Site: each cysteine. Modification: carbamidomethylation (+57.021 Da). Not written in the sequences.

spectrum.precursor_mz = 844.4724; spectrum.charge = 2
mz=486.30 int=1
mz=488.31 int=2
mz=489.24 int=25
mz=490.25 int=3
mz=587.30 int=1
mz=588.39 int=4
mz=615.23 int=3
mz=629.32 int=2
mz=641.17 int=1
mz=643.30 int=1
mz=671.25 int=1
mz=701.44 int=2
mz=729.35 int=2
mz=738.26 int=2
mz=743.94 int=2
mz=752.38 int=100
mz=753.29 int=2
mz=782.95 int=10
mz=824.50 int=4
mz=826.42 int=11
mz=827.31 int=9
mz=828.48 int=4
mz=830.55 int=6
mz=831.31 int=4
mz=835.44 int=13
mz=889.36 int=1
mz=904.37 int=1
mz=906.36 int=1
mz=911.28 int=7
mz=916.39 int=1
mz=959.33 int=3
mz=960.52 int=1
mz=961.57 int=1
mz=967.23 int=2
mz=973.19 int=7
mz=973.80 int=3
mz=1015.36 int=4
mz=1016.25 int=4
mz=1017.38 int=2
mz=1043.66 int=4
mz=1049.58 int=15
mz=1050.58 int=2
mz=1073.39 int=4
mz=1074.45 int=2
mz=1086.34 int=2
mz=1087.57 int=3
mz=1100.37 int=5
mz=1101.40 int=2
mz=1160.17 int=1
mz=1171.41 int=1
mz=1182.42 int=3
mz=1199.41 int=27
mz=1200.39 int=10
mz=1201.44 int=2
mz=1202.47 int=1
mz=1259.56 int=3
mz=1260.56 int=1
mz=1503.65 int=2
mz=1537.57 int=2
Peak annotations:
m/z 489.24: y4
m/z 588.39: y5
m/z 701.44: y6
m/z 830.55: y7
m/z 1073.39: y9
m/z 1259.56: y10
m/z 752.38: y12++
m/z 615.23: b5
m/z 729.35: b6
m/z 1100.37: b9
m/z 1199.41: b10
m/z 1182.42: b10-NH3
m/z 835.44: prec-H2O++
m/z 490.25: y4 iso1
m/z 1074.45: y9 iso1
m/z 1101.40: b9 iso1
m/z 1200.39: b10 iso1
m/z 1260.56: y10 iso1
Best candidate: ALPFWNEEIVPQIK[Label:2H(4)] (high, 99%)
Formula: C81H118[2H]4N18O21 | Monoisotopic mass: 1686.9283 Da | Error: +1.2 ppm | Cleavages seen: 8 of 13 | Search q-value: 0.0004 | Observed mass: 1686.930 Da | Residues whose order the peaks leave open: A1-L2, P3-F4, P11-K14

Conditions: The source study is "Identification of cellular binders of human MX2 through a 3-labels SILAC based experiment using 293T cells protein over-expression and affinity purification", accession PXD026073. Species of origin: Homo sapiens. The proteins were cleaved with trypsin. The mass spectrometer was LTQ Orbitrap Velos. Fragment tolerance: 0.5 m/z.